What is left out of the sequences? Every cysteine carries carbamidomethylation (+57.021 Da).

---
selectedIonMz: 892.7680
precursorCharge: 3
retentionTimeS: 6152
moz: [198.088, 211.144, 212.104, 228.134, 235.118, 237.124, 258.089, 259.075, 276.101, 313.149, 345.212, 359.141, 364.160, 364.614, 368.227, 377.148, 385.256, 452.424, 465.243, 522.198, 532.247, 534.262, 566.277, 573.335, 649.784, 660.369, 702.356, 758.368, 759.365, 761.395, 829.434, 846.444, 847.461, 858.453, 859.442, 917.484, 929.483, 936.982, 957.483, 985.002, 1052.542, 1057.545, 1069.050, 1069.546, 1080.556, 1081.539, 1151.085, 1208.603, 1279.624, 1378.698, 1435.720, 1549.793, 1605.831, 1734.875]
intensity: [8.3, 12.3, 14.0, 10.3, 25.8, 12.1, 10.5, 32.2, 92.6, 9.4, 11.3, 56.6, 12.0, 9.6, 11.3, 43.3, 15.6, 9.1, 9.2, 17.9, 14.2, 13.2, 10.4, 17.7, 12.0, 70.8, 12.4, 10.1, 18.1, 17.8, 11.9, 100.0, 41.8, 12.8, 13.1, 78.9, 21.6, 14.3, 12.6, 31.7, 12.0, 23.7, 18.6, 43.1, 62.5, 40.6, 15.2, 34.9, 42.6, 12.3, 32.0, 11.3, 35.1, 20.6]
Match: M(+15.99)QTYPAPHEGLGVAQYAWSTSPLR
ID confidence: near certain, 99%
Modified residues: oxidation on M1
Elemental formula: C120H178N32O36S
Monoisotopic mass: 2675.2802 Da
Precursor mass error: +0.7 ppm
Bonds covered: 16 of 23
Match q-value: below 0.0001
Source protein: Exoribonuclease II (RNB)-family protein (Rmet_3056, Q1LIU8)
Interpreted peaks: 211.144 = int PL | 212.104 = b2-CH4SO | 228.134 = y4-NH3++ | 235.118 = int PH | 258.089 = b2-H2O | 259.075 = b2-NH3 | 276.101 = b2 | 313.149 = b3-CH4SO | 359.141 = b3-H2O | 364.160 = int PHE | 368.227 = y3-NH3 | 377.148 = b3 | 385.256 = y3 | 522.198 = b4-H2O | 532.247 = int PAPHE | 573.335 = y5 | 649.784 = b12++ | 660.369 = y6 | 829.434 = y7-NH3 | 846.444 = y7 | 859.442 = y16-NH3++ | 917.484 = y8 | 985.002 = y18++ | 1069.050 = y20++ | 1069.546 = y20++ isotope | 1080.556 = y9 | 1208.603 = y10 | 1279.624 = y11 | 1378.698 = y12 | 1435.720 = y13 | 1605.831 = y15 | 1734.875 = y16

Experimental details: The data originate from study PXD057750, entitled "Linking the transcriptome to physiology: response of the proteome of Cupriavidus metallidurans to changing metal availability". This one is from Cupriavidus metallidurans CH34. Sample details: medium: Tris-buffered mineral salt medium with sodium gluconate. Proteolysis was carried out with trypsin. The mass spectrometer used was Orbitrap Exploris 480, with HCD as the fragmentation method.